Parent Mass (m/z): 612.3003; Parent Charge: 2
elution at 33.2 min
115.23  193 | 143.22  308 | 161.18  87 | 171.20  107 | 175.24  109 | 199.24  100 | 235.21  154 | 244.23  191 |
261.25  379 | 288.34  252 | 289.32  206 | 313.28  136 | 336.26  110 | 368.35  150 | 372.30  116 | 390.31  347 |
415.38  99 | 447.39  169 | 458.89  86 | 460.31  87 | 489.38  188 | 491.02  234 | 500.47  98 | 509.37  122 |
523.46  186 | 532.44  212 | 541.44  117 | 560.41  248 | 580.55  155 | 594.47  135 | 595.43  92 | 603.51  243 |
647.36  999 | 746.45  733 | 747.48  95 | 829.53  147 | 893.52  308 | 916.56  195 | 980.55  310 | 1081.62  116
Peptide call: AATSM[Oxidation]VSAVEGGK
Match probability: 99%
Alternative assignments: none close
Calculated monoisotopic mass: 1222.5864 Da | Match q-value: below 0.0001
Assigned peaks:
y3 261.25
y4 390.31
y5 489.38
y6 560.41
y7 647.36
y8 746.45
y9 893.52
y9++ 447.39
y10 980.55
y10++ 491.02
y11 1081.62
y11++ 541.44
b2 143.22
b3 244.23
y4-H2O 372.30
b4-H2O 313.28
b5-H2O 460.31
a2 115.23
precursor-H2O++ 603.51
y8 iso1 747.48

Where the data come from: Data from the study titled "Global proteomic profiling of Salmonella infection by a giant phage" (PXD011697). The biological material was derived from Salmonella phage SPN3US. Conditions of this sample: material: cells; medium: M9CA medium with glucose. Proteolysis: trypsin. Instrument of acquisition: Orbitrap Fusion Lumos. Fragment masses are of low resolution, good to about 0.5 m/z.